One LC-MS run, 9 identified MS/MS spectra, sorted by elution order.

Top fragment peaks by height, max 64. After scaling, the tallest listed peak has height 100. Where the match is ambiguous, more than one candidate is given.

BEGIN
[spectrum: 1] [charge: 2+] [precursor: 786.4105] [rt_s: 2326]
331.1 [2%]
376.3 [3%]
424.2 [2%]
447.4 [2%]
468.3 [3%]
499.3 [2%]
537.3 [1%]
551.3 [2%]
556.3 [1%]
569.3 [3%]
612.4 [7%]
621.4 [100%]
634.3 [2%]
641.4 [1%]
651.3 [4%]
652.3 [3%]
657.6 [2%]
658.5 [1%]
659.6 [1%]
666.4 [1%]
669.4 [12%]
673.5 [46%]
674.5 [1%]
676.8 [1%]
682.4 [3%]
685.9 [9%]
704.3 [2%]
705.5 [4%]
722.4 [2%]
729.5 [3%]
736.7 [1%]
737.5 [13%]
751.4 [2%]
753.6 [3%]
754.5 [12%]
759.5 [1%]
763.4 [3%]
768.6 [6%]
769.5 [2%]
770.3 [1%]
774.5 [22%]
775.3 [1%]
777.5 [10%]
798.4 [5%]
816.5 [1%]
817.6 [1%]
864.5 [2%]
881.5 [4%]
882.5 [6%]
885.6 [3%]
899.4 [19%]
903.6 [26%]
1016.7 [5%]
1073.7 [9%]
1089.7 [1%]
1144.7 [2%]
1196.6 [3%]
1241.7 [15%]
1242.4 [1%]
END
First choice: NSEPAGLETPEAK[+229.1629] (99%)
Mods: a TMT 6/10/11-plex tag on K13
Chemical formula: C64[13C]4H111N16[15N]O25
Precursor mass error: +1.5 ppm
Labelled peaks:
m/z 621.4: y10²⁺
m/z 673.5: y4
m/z 903.6: y6
m/z 774.5: y5
m/z 899.4: b9
m/z 1241.7: y10
m/z 669.4: b7
m/z 777.5: prec-H2O²⁺
m/z 1073.7: y8
m/z 685.9: y11²⁺
m/z 612.4: y10-H2O²⁺
m/z 882.5: b9-NH3
m/z 798.4: b8
m/z 1016.7: y7
m/z 651.3: b7-H2O
m/z 881.5: b9-H2O
m/z 376.3: y1
m/z 1196.6: b12
m/z 885.6: y6-H2O
m/z 729.5: y12²⁺
m/z 331.1: b3
m/z 499.3: b5
m/z 447.4: y2
m/z 674.5: y4+i
m/z 556.3: b6

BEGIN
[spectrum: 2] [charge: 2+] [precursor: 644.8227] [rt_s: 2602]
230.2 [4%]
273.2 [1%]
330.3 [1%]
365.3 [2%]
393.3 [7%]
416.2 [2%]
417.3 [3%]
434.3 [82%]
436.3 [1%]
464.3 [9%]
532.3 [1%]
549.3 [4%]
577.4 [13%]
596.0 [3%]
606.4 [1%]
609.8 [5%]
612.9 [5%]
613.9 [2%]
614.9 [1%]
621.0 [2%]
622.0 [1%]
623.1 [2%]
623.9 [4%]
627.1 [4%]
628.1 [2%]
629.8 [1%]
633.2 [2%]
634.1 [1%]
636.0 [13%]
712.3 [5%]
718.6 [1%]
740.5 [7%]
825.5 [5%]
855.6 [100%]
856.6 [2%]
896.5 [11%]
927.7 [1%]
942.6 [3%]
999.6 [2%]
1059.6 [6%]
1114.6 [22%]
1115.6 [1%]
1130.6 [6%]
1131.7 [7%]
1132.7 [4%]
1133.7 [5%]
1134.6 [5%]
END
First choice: [+229.1629]-YAIYDSGDR (99%)
Mods: a TMT 6/10/11-plex tag on the N-terminus
Chemical formula: C54[13C]4H86N13[15N]O19
Precursor mass error: +0.8 ppm
Labelled peaks:
m/z 855.6: b5
m/z 434.3: y4
m/z 1114.6: b8
m/z 636.0: prec-H2O²⁺
m/z 577.4: b3
m/z 896.5: y8
m/z 464.3: b2
m/z 740.5: b4
m/z 393.3: b1
m/z 712.3: y6
m/z 825.5: y7
m/z 549.3: y5
m/z 942.6: b6
m/z 417.3: y4-NH3
m/z 856.6: b5+i
m/z 1115.6: b8+i

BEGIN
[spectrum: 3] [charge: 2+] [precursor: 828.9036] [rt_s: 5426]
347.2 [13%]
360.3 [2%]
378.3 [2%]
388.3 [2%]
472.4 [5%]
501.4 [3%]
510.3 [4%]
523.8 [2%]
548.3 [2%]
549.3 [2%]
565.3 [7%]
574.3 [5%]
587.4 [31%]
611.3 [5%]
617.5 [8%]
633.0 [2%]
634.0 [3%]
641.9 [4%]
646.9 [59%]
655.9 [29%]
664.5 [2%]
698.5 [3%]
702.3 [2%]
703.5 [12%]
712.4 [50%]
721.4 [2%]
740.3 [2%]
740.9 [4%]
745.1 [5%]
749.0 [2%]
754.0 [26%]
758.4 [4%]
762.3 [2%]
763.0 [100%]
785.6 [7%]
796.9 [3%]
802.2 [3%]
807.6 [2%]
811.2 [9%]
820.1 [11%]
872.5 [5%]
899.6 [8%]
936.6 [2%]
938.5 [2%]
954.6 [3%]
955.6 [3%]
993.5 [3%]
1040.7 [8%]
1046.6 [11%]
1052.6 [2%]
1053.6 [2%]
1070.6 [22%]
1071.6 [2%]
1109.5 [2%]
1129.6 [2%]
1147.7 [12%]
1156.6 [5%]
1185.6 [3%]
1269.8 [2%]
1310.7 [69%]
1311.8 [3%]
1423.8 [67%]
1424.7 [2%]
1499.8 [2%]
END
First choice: [+229.1629]-ELDPTNM[+15.9949]TYITN (99%)
Mods: a TMT 6/10/11-plex tag on the N-terminus and oxidation on M7
Chemical formula: C68[13C]4H114N15[15N]O26S
Precursor mass error: +0.7 ppm
Labelled peaks:
m/z 1310.7: b9
m/z 1423.8: b10
m/z 587.4: b3
m/z 1070.6: y9
m/z 347.2: y3
m/z 1147.7: b8
m/z 1046.6: b7
m/z 820.1: prec-H2O²⁺
m/z 899.6: b6
m/z 785.6: b5
m/z 872.5: y7
m/z 472.4: b2
m/z 611.3: y5
m/z 510.3: y4
m/z 758.4: y6
m/z 1185.6: y10
m/z 1311.8: b9+i
m/z 1424.7: b10+i
m/z 1053.6: y9-NH3
m/z 1129.6: b8-H2O
m/z 1052.6: y9-H2O
m/z 1071.6: y9+i

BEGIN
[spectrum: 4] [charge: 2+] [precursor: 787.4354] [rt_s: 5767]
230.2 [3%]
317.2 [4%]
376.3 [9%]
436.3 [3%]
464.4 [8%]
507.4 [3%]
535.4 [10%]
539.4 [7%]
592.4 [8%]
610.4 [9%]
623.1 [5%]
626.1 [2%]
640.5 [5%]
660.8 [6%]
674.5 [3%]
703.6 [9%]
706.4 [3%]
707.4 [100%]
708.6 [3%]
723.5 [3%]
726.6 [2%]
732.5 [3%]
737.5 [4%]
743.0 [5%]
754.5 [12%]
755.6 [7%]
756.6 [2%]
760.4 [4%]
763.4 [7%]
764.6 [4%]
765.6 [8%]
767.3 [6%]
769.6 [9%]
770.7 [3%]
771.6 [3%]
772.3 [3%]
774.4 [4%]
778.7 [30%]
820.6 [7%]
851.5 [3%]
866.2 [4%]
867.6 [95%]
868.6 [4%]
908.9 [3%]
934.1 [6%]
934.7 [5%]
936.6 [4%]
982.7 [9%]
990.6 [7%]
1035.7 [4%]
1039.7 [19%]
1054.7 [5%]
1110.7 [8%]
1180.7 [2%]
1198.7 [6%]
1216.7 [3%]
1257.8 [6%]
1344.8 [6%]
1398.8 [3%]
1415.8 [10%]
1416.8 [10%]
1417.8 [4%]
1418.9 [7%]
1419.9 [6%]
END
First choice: [+229.1629]-SFAGN[+0.9840]LNTYK[+229.1629] (98%)
Mods: a TMT 6/10/11-plex tag on the N-terminus, deamidation on N5 and a TMT 6/10/11-plex tag on K10
Chemical formula: C66[13C]8H114N14[15N]2O21
Precursor mass error: +0.6 ppm
Labelled peaks:
m/z 707.4: b5
m/z 867.6: y5
m/z 778.7: prec-H2O²⁺
m/z 1039.7: y7
m/z 754.5: y4
m/z 535.4: b3
m/z 982.7: y6
m/z 376.3: y1
m/z 464.4: b2
m/z 1110.7: y8
m/z 592.4: b4
m/z 820.6: b6
m/z 755.6: y4+i
m/z 539.4: y2
m/z 1198.7: b9
m/z 1257.8: y9
m/z 640.5: y3
m/z 934.7: b7
m/z 737.5: y4-NH3
m/z 317.2: b1
m/z 868.6: y5+i
m/z 1035.7: b8
m/z 436.3: a2
m/z 708.6: b5+i
m/z 507.4: a3
m/z 1180.7: b9-H2O

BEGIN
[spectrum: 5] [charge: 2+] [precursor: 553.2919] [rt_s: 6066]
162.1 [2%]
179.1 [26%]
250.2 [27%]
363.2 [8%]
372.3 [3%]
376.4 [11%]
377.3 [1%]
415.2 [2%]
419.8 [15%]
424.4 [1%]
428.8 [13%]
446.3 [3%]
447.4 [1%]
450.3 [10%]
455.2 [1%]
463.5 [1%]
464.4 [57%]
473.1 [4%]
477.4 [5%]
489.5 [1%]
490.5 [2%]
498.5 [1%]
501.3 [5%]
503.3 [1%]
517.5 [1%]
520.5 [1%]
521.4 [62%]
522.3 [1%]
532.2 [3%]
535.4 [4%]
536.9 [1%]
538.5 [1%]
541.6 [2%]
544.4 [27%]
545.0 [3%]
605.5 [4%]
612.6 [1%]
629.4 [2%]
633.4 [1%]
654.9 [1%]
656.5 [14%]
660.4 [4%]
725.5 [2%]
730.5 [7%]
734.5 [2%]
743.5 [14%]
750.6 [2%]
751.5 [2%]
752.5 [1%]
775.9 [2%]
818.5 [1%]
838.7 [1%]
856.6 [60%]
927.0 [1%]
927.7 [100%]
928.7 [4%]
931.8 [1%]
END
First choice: [+229.1629]-DTPLSLAC[+57.0215] (99%)
Mods: a TMT 6/10/11-plex tag on the N-terminus and carbamidomethylation on C8
Chemical formula: C44[13C]4H81N10[15N]O16S
Precursor mass error: +0.4 ppm
Labelled peaks:
m/z 927.7: b7
m/z 856.6: b6
m/z 250.2: y2
m/z 544.4: prec-H2O²⁺
m/z 179.1: y1
m/z 743.5: b5
m/z 656.5: b4
m/z 450.3: y4
m/z 363.2: y3
m/z 660.4: y6
m/z 928.7: b7+i
m/z 446.3: b2
m/z 162.1: y1-NH3
m/z 447.4: b2+i

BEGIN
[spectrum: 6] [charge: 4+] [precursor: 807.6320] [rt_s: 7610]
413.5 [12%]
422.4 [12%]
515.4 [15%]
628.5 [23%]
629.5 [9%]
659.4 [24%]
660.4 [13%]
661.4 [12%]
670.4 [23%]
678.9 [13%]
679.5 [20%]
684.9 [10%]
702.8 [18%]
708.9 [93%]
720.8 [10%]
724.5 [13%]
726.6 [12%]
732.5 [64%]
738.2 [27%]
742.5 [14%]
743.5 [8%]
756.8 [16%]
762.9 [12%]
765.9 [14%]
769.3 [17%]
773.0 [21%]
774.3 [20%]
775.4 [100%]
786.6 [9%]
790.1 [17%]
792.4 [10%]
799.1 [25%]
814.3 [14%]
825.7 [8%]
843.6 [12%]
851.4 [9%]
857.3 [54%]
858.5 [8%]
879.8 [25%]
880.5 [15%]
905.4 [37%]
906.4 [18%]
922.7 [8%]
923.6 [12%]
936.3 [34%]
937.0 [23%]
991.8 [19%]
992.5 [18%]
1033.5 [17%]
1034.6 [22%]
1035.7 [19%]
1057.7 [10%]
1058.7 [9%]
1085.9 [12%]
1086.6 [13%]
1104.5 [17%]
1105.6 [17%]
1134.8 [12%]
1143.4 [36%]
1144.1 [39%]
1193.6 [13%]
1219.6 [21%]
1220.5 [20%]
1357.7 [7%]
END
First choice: [+229.1629]-VSVINTVDTSHEDMIHDAQMDYYGTR isolated at M+1 (99%)
Mods: a TMT 6/10/11-plex tag on the N-terminus
Chemical formula: C134[13C]4H213N36[15N]O48S2
Labelled peaks:
m/z 732.5: b18³⁺
m/z 905.4: y7
m/z 1143.4: y19²⁺
m/z 936.3: b15²⁺
m/z 879.8: b14²⁺
m/z 659.4: y5
m/z 628.5: b4
m/z 1219.6: y10
m/z 774.3: y6
m/z 1220.5: y10+i
m/z 991.8: y16²⁺
m/z 906.4: y7+i
m/z 1033.5: y8
m/z 1104.5: y9
m/z 515.4: b3
m/z 814.3: b13²⁺
m/z 742.5: b5
m/z 678.9: y11²⁺
m/z 660.4: y5+i
m/z 843.6: b6
m/z 1057.7: b8
m/z 629.5: b4+i
m/z 743.5: b5+i

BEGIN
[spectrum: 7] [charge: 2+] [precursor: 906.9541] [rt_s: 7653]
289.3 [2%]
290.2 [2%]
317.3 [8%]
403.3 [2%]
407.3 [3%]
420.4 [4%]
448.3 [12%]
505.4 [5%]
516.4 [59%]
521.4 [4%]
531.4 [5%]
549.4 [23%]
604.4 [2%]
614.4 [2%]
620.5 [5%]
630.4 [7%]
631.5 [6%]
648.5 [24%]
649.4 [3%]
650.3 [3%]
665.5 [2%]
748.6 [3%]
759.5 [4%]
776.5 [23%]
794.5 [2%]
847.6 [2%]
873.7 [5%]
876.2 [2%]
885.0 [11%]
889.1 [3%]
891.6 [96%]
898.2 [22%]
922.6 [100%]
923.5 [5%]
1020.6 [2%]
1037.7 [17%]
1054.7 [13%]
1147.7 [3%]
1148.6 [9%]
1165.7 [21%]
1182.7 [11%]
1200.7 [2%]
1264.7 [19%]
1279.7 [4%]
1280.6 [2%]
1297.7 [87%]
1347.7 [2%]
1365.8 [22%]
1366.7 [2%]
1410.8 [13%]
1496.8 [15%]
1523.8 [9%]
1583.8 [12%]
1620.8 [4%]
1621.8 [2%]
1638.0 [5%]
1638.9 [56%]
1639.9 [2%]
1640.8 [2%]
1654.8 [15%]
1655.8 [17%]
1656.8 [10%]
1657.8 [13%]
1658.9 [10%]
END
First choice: [+229.1629]-SMTVQDYQDLIDR (99%)
Mods: a TMT 6/10/11-plex tag on the N-terminus
Chemical formula: C74[13C]4H126N19[15N]O27S
Precursor mass error: +0.5 ppm
Labelled peaks:
m/z 922.6: y7
m/z 891.6: b6
m/z 1297.7: b9
m/z 516.4: y4
m/z 1638.9: b12
m/z 648.5: b4
m/z 776.5: b5
m/z 549.4: b3
m/z 1365.8: y11
m/z 898.2: prec-H2O²⁺
m/z 1165.7: y9
m/z 1264.7: y10
m/z 1037.7: y8
m/z 1496.8: y12
m/z 1054.7: b7
m/z 1410.8: b10
m/z 448.3: b2
m/z 1182.7: b8
m/z 1148.6: y9-NH3
m/z 1523.8: b11
m/z 317.3: b1
m/z 630.4: b4-H2O
m/z 620.5: a4
m/z 923.5: y7+i
m/z 531.4: b3-H2O
m/z 873.7: b6-H2O
m/z 1279.7: b9-H2O
m/z 521.4: a3
m/z 1620.8: b12-H2O
m/z 420.4: a2
m/z 1147.7: y9-H2O
m/z 748.6: a5
m/z 649.4: b4+i
m/z 403.3: y3
m/z 1639.9: b12+i
m/z 289.3: a1
m/z 614.4: y5-NH3
m/z 1347.7: y11-H2O
m/z 1020.6: y8-NH3
m/z 1366.7: y11+i

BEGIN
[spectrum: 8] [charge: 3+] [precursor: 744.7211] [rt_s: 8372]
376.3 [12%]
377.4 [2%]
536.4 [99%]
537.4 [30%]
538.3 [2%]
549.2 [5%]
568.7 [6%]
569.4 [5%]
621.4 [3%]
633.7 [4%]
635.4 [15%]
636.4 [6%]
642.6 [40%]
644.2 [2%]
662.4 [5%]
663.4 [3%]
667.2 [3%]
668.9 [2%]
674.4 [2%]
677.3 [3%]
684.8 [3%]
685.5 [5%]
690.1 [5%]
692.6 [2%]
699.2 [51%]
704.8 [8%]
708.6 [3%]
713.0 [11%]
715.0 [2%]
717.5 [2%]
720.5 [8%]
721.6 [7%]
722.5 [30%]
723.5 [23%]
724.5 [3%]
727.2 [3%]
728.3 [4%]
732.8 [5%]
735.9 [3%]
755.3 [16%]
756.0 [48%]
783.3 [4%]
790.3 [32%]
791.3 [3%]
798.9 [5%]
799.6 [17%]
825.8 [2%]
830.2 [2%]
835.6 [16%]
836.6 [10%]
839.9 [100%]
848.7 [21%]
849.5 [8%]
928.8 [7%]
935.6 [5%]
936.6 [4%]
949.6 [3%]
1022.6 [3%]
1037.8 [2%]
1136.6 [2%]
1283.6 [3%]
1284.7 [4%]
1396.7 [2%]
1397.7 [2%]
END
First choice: [+229.1629]-FDEVQSSGGM[+15.9949]ILSVC[+57.0215]K[+229.1629] isolated at M+1 (99%)
Mods: a TMT 6/10/11-plex tag on the N-terminus, oxidation on M10, carbamidomethylation on C15 and a TMT 6/10/11-plex tag on K16
Chemical formula: C90[13C]8H161N21[15N]2O31S2
Labelled peaks:
m/z 839.9: b14-H2O²⁺
m/z 536.4: y2
m/z 699.2: b11²⁺
m/z 642.6: b10²⁺
m/z 790.3: b13-H2O²⁺
m/z 537.4: y2+i
m/z 722.5: y4
m/z 848.7: b14²⁺
m/z 835.6: y5
m/z 755.3: b12²⁺
m/z 635.4: y3
m/z 376.3: y1
m/z 836.6: y5+i
m/z 720.5: b4
m/z 636.4: y3+i
m/z 935.6: b6
m/z 1283.6: b10
m/z 621.4: b3
m/z 1022.6: b7
m/z 1396.7: b11
m/z 1136.6: b9

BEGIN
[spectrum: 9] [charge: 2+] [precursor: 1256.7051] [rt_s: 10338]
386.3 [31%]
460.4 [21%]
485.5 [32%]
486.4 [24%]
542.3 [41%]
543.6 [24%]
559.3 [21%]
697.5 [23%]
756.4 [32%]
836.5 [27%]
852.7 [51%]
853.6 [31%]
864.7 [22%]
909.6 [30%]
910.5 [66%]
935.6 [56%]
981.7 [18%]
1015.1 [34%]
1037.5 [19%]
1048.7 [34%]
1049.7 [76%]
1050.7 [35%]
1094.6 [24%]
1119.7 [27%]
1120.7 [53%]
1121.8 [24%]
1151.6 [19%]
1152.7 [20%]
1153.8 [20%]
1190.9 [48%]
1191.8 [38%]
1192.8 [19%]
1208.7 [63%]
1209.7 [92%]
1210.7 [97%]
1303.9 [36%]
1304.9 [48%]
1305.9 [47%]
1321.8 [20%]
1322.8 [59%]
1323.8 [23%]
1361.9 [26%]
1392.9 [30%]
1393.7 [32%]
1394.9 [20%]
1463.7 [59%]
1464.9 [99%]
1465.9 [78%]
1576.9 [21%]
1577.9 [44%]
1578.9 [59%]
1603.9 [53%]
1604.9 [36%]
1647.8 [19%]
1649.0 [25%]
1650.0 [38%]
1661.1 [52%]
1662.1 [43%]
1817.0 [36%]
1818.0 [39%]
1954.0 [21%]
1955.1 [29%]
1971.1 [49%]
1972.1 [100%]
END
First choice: [+229.1629]-GVVGPGPAAIAALGGGGAGPPVVGGGGGR isolated at M+1 (99%)
Mods: a TMT 6/10/11-plex tag on the N-terminus
Chemical formula: C107[13C]4H184N33[15N]O32
Labelled peaks:
m/z 1208.7: y16
m/z 1463.7: y19
m/z 935.6: b9
m/z 852.7: y10
m/z 1190.9: b12
m/z 542.3: b4
m/z 1191.8: b12+i
m/z 1303.9: b13
m/z 1048.7: b10
m/z 1393.7: y18+i
m/z 485.5: b3
m/z 853.6: y10+i
m/z 386.3: b2
m/z 1392.9: y18
m/z 909.6: y11
m/z 836.5: a8
m/z 1119.7: b11
m/z 1094.6: y14
m/z 864.7: b8
m/z 1576.9: y20
m/z 460.4: y6
m/z 559.3: y7
m/z 1321.8: y17
m/z 1037.5: y13
m/z 1647.8: y21
m/z 1151.6: y15

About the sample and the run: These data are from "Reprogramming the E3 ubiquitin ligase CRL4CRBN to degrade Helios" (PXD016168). The sample originates from Homo sapiens. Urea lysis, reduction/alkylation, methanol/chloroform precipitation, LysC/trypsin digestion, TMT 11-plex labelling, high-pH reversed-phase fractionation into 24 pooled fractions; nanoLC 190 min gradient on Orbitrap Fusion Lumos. Recorded for this sample: run type: fraction series; strain: Jurkat; material: cells; health: T-cell acute lymphoblastic leukemia cell line; time: 4 hours; tmt channels: vehicle (DMSO) x3, ALV1 1 µM, ALV2 1 µM; fraction: 19. Enzyme: trypsin. Instrument used: Orbitrap Fusion Lumos. Fragmentation used: CID. Fragments were measured at unit resolution, so match them within 0.5 m/z.